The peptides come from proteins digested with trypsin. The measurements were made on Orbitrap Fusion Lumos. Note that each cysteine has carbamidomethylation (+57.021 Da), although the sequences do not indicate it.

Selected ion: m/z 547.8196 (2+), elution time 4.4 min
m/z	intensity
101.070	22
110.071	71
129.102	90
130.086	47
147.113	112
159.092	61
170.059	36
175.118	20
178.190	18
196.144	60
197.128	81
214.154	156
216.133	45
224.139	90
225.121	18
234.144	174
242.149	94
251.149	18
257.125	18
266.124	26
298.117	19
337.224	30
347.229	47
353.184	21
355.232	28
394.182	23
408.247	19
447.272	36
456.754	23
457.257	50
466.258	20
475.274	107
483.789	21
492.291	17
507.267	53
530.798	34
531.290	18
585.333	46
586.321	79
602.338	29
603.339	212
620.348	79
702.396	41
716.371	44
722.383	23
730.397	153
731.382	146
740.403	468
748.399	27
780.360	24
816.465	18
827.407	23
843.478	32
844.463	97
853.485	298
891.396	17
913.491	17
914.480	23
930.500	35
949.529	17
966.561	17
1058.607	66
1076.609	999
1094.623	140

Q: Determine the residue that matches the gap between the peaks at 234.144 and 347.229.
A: The difference is 113.085, which corresponds to leucine or isoleucine (L/I), residue mass 113.084.

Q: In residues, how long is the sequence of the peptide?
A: 9 residues long.

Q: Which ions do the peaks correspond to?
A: {"101.07": "a1", "110.07": "immonium H", "129.10": "y1-18", "130.09": "y1-17", "147.11": "y1", "214.15": "a2", "216.13": "y2-18", "224.14": "b2-18", "225.12": "b2-17", "234.14": "y2", "242.15": "b2", "251.15": "int(IH)", "257.13": "int(QQ)", "266.12": "int(HQ)", "337.22": "b3-18", "347.23": "y3", "355.23": "b3", "394.18": "int(HQQ)", "466.26": "b8-17^2", "483.79": "y8^2", "492.29": "b4", "507.27": "int(IHQQ)", "585.33": "y5-18", "586.32": "y5-17", "602.34": "b5-18", "603.34": "y5", "620.35": "b5", "722.38": "y6-18", "730.40": "b6-18", "731.38": "b6-17", "740.40": "y6", "748.40": "b6", "843.48": "b7-18", "844.46": "b7-17", "853.49": "y7", "930.50": "b8-18", "949.53": "y8-17", "966.56": "y8", "1094.62": "prec"}

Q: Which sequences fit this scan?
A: QLIHQQLSK, probability 0.99